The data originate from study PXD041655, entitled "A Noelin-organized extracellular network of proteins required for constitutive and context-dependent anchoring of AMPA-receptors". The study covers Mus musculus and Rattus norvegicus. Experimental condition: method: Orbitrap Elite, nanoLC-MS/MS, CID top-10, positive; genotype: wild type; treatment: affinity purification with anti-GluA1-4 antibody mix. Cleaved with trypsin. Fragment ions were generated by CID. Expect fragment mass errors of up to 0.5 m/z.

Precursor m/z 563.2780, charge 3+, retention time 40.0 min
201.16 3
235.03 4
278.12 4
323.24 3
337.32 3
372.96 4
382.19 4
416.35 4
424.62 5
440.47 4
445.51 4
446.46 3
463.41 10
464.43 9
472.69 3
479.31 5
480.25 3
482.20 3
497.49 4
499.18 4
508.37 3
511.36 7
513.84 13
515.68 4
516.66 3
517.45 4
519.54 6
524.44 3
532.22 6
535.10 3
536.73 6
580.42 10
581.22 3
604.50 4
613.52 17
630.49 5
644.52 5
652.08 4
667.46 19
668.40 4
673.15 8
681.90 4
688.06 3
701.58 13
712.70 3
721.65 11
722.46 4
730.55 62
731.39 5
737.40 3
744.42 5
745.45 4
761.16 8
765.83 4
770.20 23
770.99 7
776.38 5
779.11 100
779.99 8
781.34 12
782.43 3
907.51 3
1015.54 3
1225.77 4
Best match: MPPHPLAYNSTANFK (high)
Modifications: none
Calculated mass: 1686.8188 Da
Error: -3.9 ppm
Explained intensity: 63%
Bonds covered: 10 of 14
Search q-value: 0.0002
Residues whose order the peaks leave open: P5-L6, A12-K15
Labelled peaks: y4 (479.31), y5 (580.42), y6 (667.46), y7 (781.34), y9 (1015.54), y9²⁺ (508.37), y11 (1225.77), y11²⁺ (613.52), y12²⁺ (681.90), y13²⁺ (730.55), y14²⁺ (779.11), b4 (463.41), b7 (744.42), b7²⁺ (372.96), b8 (907.51), b9²⁺ (511.36), y13-H2O²⁺ (721.65), y14-H2O²⁺ (770.20), y14-H2O³⁺ (513.84), a2 (201.16), y6 13C (668.40), y7 13C (782.43)